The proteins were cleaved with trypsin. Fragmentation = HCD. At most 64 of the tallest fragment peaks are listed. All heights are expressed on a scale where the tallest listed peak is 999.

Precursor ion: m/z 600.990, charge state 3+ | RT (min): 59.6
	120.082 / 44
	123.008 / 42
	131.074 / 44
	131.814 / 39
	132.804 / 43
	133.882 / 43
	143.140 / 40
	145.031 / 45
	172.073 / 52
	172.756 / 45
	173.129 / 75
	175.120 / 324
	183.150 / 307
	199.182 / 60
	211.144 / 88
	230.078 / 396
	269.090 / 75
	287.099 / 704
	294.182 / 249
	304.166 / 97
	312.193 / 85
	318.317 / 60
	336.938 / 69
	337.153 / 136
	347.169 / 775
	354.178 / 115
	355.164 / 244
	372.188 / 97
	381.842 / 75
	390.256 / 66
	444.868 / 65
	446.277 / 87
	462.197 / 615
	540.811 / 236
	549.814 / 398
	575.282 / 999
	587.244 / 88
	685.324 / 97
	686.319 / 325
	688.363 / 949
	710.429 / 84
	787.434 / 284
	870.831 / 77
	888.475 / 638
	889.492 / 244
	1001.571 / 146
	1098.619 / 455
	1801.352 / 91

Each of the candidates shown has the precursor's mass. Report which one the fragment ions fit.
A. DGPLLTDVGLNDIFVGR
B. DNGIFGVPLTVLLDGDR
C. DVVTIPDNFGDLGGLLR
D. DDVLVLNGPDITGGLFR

B = DNGIFGVPLTVLLDGDR. Number of matched b and y ions: 1 for A, 12 for B, 1 for C and 1 for D.

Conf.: 99%
Interpreted peaks: 120.082 F immonium; 172.073 NG internal; 175.120 y1; 183.150 PL-CO internal; 211.144 PL internal; 230.078 b2; 269.090 b3-H2O; 287.099 b3; 294.182 PLT-H2O internal; 304.166 FGV internal; 312.193 PLT internal; 347.169 y3; 462.197 y4; 540.811 y10-H2O++; 549.814 y10++; 575.282 y5; 587.244 b6-NH3; 686.319 b7-NH3; 688.363 y6; 787.434 y7; 888.475 y8; 1001.571 y9; 1098.619 y10